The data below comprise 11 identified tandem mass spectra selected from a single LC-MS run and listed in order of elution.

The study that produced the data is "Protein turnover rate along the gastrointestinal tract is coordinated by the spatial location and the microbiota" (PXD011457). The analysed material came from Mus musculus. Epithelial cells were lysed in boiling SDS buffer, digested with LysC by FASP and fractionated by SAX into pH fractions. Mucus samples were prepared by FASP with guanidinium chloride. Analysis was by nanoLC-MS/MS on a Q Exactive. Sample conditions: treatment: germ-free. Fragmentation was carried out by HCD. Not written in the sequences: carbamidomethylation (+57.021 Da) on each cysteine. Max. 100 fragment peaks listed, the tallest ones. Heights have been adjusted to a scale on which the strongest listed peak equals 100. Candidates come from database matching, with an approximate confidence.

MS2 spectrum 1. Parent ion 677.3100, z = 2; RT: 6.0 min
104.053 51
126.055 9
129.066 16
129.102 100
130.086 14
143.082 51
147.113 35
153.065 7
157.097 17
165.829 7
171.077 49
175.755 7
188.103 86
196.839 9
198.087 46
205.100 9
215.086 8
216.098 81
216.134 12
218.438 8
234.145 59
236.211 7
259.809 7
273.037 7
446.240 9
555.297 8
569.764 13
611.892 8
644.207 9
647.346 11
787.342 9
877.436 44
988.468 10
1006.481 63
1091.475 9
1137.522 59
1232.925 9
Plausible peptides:
- NTMETERQESK selected as M+1 (confidence 99%)
Matched peaks: 147.11 = y1; 234.15 = y2; 647.35 = y5; 877.44 = y7; 1006.48 = y8; 1137.52 = y9; 216.10 = b2; 129.10 = y1-H2O; 130.09 = y1-NH3; 216.13 = y2-H2O; 988.47 = y8-H2O; 198.09 = b2-H2O; 188.10 = a2; 104.05 = imm(M)

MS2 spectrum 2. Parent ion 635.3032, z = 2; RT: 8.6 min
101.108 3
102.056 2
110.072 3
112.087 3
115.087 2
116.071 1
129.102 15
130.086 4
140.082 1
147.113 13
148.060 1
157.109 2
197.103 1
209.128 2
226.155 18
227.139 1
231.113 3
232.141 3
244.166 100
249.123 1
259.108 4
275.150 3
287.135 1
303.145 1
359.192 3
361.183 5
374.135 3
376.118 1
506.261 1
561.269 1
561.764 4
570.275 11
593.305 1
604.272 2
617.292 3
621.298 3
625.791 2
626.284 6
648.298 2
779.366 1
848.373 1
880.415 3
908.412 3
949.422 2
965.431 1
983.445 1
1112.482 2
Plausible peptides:
- RYTAEGTEGRE selected as M+1 (confidence 90%)
Matched peaks: 148.06 = y1; 361.18 = y3; 648.30 = y6; 848.37 = y8; 949.42 = y9; 1112.48 = y10; 621.30 = b5; 779.37 = b7; 908.41 = b8; 965.43 = b9; 561.27 = b10++; 287.14 = y2-NH3; 303.15 = b2-NH3; 604.27 = b5-NH3; 593.31 = a5; 880.42 = a8; 625.79 = precursor-H2O++; 626.28 = precursor-NH3++; 102.06 = imm(E); 112.09 = imm(R-NH3)

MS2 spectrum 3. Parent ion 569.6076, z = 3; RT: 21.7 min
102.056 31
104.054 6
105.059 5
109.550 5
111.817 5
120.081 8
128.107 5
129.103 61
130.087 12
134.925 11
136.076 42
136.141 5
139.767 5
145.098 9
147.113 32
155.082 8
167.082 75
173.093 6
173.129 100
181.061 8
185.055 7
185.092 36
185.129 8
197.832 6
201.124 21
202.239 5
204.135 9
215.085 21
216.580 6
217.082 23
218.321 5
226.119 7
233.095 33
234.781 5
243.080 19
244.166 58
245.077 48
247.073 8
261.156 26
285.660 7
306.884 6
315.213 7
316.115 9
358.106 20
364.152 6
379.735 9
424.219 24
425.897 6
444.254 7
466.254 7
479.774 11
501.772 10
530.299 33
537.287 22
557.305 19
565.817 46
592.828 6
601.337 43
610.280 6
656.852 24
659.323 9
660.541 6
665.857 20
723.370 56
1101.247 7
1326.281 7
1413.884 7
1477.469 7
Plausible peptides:
- EMDEAATAEERGRLK selected as M+1 (confidence 90%)
Matched peaks: 147.11 = y1; 315.21 = y5++; 379.74 = y6++; 444.25 = y7++; 479.77 = y8++; 530.30 = y9++; 565.82 = y10++; 601.34 = y11++; 665.86 = y12++; 723.37 = y13++; 129.10 = y1-H2O; 130.09 = y1-NH3; 557.31 = y10-NH3++; 592.83 = y11-NH3++; 656.85 = y12-H2O++; 243.08 = b2-H2O; 358.11 = b3-H2O; 102.06 = a1; 233.10 = a2; 316.12 = int DEA; 104.05 = imm(M)

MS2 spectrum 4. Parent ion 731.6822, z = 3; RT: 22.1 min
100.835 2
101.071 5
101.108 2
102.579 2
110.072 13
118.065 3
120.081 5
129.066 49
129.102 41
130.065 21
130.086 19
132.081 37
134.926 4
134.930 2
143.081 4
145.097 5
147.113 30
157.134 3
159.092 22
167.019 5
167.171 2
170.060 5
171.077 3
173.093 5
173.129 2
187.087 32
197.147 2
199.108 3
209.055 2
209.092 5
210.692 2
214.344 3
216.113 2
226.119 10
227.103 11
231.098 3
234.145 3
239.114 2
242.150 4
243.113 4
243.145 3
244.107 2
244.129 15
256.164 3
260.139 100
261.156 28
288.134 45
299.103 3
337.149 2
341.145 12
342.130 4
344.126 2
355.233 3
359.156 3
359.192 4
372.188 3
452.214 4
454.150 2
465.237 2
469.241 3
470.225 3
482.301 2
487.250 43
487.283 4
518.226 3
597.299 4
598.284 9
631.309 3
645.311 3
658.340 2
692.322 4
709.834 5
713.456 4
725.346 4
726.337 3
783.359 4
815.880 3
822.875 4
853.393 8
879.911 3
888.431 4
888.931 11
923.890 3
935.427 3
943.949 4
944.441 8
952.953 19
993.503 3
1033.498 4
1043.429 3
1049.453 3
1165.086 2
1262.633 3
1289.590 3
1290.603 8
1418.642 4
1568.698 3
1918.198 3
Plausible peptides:
- TWETMQHERHLQQPENK selected as M+1 (confidence 98%)
Matched peaks: 147.11 = y1; 261.16 = y2; 487.25 = y4; 244.13 = y4++; 372.19 = y6++; 993.50 = y8; 888.43 = y14++; 952.95 = y15++; 288.13 = b2; 518.23 = b4; 1043.43 = b8; 853.39 = b13++; 129.10 = y1-H2O; 130.09 = y1-NH3; 243.15 = y2-H2O; 187.09 = y3-NH3++; 469.24 = y4-H2O; 470.23 = y4-NH3; 597.30 = y5-H2O; 598.28 = y5-NH3; 726.34 = y6-NH3; 943.95 = y15-H2O++; 944.44 = y15-NH3++; 260.14 = a2; 199.11 = int PE-CO; 209.09 = int PE-H2O; 226.12 = int QP; 227.10 = int PE; 231.10 = int ET; 242.15 = int LQ; 341.15 = int PEN; 101.07 = imm(Q); 101.11 = imm(K); 110.07 = imm(H); 159.09 = imm(W); 888.93 = y14++ 13C

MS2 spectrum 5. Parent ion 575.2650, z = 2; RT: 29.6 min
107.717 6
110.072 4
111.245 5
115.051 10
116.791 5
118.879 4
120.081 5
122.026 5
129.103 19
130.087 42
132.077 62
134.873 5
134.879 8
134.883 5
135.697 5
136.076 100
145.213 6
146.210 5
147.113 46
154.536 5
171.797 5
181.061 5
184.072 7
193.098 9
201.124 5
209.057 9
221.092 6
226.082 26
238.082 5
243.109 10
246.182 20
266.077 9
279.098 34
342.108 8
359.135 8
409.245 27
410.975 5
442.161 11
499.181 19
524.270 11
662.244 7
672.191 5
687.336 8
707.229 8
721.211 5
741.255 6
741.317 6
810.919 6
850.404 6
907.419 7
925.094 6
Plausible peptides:
- NQGYYDYVK (confidence 99%)
Matched peaks: 147.11 = y1; 246.18 = y2; 409.25 = y3; 524.27 = y4; 687.34 = y5; 850.40 = y6; 907.42 = y7; 243.11 = b2; 129.10 = y1-H2O; 130.09 = y1-NH3; 226.08 = b2-NH3; 193.10 = int GY-CO; 221.09 = int GY; 279.10 = int YD; 442.16 = int YYD; 499.18 = int GYYD; 136.08 = imm(Y)

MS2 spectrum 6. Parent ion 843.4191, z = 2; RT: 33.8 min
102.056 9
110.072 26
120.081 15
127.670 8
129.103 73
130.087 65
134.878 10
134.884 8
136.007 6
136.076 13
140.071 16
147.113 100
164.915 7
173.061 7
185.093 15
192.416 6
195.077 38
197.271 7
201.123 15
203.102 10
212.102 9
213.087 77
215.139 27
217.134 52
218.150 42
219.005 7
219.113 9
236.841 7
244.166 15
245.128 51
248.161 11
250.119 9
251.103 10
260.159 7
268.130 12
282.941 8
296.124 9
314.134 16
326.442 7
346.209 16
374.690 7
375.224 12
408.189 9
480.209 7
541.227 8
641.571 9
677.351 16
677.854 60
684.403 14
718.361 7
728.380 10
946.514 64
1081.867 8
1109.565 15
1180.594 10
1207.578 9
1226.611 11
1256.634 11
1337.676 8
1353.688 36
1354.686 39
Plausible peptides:
- ETTPFYPRSPYGAAK selected as M+1 (confidence 99%)
Matched peaks: 147.11 = y1; 218.15 = y2; 346.21 = y4; 946.51 = y9; 1109.57 = y10; 1256.63 = y11; 1353.69 = y12; 677.35 = y12++; 129.10 = y1-H2O; 130.09 = y1-NH3; 201.12 = y2-NH3; 213.09 = b2-H2O; 314.13 = b3-H2O; 102.06 = a1; 203.10 = a2; 185.09 = int SP; 217.13 = int PF-CO; 245.13 = int PF; 408.19 = int PFY; 120.08 = imm(F); 136.08 = imm(Y); 677.85 = y12++ 13C; 1354.69 = y12 13C

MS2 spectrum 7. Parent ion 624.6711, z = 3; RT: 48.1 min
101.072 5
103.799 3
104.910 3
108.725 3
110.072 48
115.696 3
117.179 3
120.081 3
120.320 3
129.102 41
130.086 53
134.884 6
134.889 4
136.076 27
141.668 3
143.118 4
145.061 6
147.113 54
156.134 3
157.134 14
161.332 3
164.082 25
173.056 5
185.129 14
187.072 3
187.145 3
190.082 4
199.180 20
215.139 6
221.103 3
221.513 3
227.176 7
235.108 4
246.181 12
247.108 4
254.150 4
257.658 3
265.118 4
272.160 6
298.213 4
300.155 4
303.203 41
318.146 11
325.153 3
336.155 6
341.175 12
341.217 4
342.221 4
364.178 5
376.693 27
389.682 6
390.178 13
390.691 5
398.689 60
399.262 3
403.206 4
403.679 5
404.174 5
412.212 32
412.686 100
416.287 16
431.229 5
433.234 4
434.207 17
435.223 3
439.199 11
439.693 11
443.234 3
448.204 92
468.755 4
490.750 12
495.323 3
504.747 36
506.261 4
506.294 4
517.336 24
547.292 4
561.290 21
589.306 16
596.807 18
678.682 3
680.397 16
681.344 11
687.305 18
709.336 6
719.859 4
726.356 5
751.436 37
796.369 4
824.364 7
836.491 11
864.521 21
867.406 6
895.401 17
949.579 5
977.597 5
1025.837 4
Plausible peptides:
- N(+0.98)GQTREHALLAYTLGVK (confidence 98%)
Matched peaks: 147.11 = y1; 246.18 = y2; 303.20 = y3; 416.29 = y4; 517.34 = y5; 680.40 = y6; 751.44 = y7; 864.52 = y8; 977.60 = y9; 173.06 = b2; 687.31 = b6; 824.36 = b7; 412.69 = b7++; 895.40 = b8; 448.20 = b8++; 504.75 = b9++; 561.29 = b10++; 596.81 = b11++; 129.10 = y1-H2O; 130.09 = y1-NH3; 399.26 = y4-NH3; 403.68 = b7-H2O++; 404.17 = b7-NH3++; 439.20 = b8-H2O++; 439.69 = b8-NH3++; 719.86 = b13-H2O++; 145.06 = a2; 796.37 = a7; 867.41 = a8; 157.13 = int AL-CO; 185.13 = int AL; 187.15 = int TL-CO; 199.18 = int LL-CO; 215.14 = int TL; 227.18 = int LL; 235.11 = int AY; 247.11 = int YT-H2O; 254.15 = int TLG-H2O; 265.12 = int YT; 272.16 = int TLG; 298.21 = int ALL; 318.15 = int AYT-H2O; 336.16 = int AYT; 435.22 = int YTLG; 443.23 = int GQTR; 101.07 = imm(Q); 110.07 = imm(H); 136.08 = imm(Y)

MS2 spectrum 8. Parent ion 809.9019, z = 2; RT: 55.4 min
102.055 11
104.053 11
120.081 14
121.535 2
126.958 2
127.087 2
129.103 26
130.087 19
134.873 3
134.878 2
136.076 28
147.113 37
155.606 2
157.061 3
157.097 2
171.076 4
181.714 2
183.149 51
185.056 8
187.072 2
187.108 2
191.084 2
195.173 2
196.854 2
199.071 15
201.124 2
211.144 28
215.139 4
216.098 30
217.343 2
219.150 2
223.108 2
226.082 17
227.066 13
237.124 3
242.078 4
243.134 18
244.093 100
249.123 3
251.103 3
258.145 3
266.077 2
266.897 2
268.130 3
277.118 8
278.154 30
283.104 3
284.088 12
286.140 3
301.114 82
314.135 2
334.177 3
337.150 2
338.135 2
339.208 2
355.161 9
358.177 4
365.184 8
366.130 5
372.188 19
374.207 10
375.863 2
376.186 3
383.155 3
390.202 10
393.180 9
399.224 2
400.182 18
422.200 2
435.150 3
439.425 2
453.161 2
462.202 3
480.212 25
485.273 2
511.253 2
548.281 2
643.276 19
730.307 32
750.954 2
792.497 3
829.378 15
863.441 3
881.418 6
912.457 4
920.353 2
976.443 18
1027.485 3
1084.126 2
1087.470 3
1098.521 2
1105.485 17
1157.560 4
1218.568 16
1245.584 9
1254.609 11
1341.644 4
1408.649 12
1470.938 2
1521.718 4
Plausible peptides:
- PLYFADRLYDSMK (confidence 99%)
Matched peaks: 147.11 = y1; 278.15 = y2; 365.18 = y3; 480.21 = y4; 643.28 = y5; 912.46 = y7; 1027.49 = y8; 1098.52 = y9; 1245.58 = y10; 1408.65 = y11; 1521.72 = y12; 211.14 = b2; 374.21 = b3; 863.44 = b7; 1254.61 = b10; 1341.64 = b11; 129.10 = y1-H2O; 130.09 = y1-NH3; 462.20 = y4-H2O; 183.15 = a2; 366.13 = int YDS; 548.28 = int DRLY; 104.05 = imm(M); 120.08 = imm(F); 136.08 = imm(Y)

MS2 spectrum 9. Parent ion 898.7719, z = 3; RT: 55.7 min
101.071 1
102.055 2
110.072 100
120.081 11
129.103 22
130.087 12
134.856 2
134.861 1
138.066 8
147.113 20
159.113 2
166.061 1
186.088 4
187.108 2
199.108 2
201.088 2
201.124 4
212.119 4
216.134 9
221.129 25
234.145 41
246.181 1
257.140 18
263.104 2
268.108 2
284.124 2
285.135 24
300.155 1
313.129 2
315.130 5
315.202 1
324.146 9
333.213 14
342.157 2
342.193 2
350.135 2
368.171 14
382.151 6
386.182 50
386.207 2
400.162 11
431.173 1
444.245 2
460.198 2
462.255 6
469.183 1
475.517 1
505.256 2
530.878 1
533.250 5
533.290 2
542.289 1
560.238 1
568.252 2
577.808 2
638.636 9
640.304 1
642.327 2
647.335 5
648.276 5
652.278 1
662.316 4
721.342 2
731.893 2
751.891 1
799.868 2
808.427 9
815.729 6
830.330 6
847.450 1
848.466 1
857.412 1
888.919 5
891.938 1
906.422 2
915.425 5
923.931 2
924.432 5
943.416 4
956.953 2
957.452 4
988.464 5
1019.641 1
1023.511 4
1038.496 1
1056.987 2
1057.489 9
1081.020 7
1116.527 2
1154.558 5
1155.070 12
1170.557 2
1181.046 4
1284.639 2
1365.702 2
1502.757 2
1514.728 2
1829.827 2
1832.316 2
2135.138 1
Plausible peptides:
- TFHFDSVEDIHSRFQSLNAEVSK selected as M+1 (confidence 99%)
Matched peaks: 147.11 = y1; 234.15 = y2; 333.21 = y3; 462.26 = y4; 533.29 = y5; 647.34 = y6; 847.45 = y8; 1365.70 = y12; 1502.76 = y13; 751.89 = y13++; 808.43 = y14++; 1023.51 = y18++; 1154.56 = y20++; 815.73 = y21+++; 386.18 = b3; 533.25 = b4; 648.28 = b5; 923.93 = b15++; 1081.02 = b18++; 1116.53 = b19++; 1181.05 = b20++; 129.10 = y1-H2O; 130.09 = y1-NH3; 216.13 = y2-H2O; 315.20 = y3-H2O; 444.25 = y4-H2O; 368.17 = b3-H2O; 1829.83 = b15-NH3; 915.43 = b15-NH3++; 221.13 = a2; 505.26 = a4; 159.11 = int SV-CO; 186.09 = int NA; 187.11 = int SV; 201.09 = int AE; 201.12 = int SL; 257.14 = int FH-CO; 263.10 = int FD; 285.14 = int FH; 300.16 = int AEV; 315.13 = int NAE; 350.14 = int FDS; 400.16 = int HFD; 431.17 = int DSVE; 101.07 = imm(Q); 102.06 = imm(E); 110.07 = imm(H); 120.08 = imm(F); 924.43 = b15++ 13C

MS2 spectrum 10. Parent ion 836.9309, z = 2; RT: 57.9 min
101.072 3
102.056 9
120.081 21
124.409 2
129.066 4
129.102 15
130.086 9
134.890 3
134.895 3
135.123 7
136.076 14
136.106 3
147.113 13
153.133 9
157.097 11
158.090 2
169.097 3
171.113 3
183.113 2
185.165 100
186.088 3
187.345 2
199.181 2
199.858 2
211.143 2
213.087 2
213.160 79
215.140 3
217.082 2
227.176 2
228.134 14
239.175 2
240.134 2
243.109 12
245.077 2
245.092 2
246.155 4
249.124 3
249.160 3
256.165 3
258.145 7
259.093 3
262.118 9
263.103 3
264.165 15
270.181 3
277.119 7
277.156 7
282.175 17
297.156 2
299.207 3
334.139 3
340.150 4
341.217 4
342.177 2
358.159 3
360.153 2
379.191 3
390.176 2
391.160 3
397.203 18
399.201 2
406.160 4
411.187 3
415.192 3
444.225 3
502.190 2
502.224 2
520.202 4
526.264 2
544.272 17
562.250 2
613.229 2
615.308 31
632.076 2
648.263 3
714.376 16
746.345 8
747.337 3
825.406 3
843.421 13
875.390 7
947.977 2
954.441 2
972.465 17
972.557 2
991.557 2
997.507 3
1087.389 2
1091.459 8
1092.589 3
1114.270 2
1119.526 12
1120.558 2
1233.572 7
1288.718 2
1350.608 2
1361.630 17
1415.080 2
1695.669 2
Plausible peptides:
- VLVGANFEEVAFDEK(+6.02) (confidence 99%)
Matched peaks: 153.13 = y1; 282.18 = y2; 397.20 = y3; 544.27 = y4; 615.31 = y5; 714.38 = y6; 843.42 = y7; 972.47 = y8; 1119.53 = y9; 1233.57 = y10; 1361.63 = y12; 213.16 = b2; 135.12 = y1-H2O; 136.11 = y1-NH3; 264.17 = y2-H2O; 379.19 = y3-H2O; 526.26 = y4-H2O; 825.41 = y7-H2O; 185.17 = a2; 101.07 = int GA-CO; 129.07 = int GA; 129.10 = int VG-CO; 157.10 = int VG; 171.11 = int VA; 186.09 = int AN; 217.08 = int DE-CO; 228.13 = int VGA; 243.11 = int GAN; 245.08 = int DE; 249.12 = int FE-CO; 259.09 = int EE; 262.12 = int NF; 263.10 = int FD; 270.18 = int LVG; 277.12 = int FE; 334.14 = int AFD; 340.15 = int EEV-H2O; 341.22 = int LVGA; 342.18 = int VGAN; 358.16 = int EEV; 390.18 = int GANF; 391.16 = int NFE; 406.16 = int FEE; 520.20 = int NFEE; 102.06 = imm(E); 120.08 = imm(F)

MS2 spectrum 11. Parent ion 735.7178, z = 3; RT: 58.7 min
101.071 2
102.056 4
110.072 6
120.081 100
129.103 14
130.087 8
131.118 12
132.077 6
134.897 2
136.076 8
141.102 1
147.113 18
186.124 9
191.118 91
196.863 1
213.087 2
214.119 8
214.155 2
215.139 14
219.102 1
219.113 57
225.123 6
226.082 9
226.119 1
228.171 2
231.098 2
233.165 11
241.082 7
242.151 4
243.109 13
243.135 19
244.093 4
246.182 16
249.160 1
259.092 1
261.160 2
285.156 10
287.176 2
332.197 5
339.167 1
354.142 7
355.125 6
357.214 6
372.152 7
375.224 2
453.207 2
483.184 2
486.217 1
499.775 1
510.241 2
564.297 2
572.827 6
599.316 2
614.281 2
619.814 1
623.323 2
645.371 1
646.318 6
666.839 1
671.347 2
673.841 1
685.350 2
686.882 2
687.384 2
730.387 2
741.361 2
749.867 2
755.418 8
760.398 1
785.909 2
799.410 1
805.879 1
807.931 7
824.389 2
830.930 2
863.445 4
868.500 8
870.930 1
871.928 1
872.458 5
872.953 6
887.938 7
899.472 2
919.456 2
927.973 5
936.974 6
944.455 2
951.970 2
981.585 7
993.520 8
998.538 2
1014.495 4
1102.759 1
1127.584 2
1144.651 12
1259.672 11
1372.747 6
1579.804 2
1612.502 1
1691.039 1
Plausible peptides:
- AFLEENQLDYIIRSHEVK selected as M+1 (confidence 99%)
Matched peaks: 147.11 = y1; 246.18 = y2; 375.22 = y3; 599.32 = y5; 755.42 = y6; 868.50 = y7; 981.59 = y8; 1144.65 = y9; 572.83 = y9++; 1259.67 = y10; 1372.75 = y11; 686.88 = y11++; 807.93 = y13++; 872.46 = y14++; 936.97 = y15++; 993.52 = y16++; 219.11 = b2; 332.20 = b3; 129.10 = y1-H2O; 130.09 = y1-NH3; 228.17 = y2-H2O; 357.21 = y3-H2O; 863.45 = y14-H2O++; 927.97 = y15-H2O++; 191.12 = a2; 214.16 = int QL-CO; 215.14 = int LE-CO; 225.12 = int LE-H2O; 226.08 = int EN-H2O; 231.10 = int EE-CO; 233.17 = int FL-CO; 241.08 = int EE-H2O; 242.15 = int QL; 243.11 = int NQ; 243.14 = int LE; 244.09 = int EN; 259.09 = int EE; 261.16 = int FL; 354.14 = int SHE; 372.15 = int ENQ; 453.21 = int SHEV; 486.22 = int LEEN; 510.24 = int RSHE; 101.07 = imm(Q); 102.06 = imm(E); 110.07 = imm(H); 120.08 = imm(F); 136.08 = imm(Y); 687.38 = y11++ 13C; 872.95 = y14++ 13C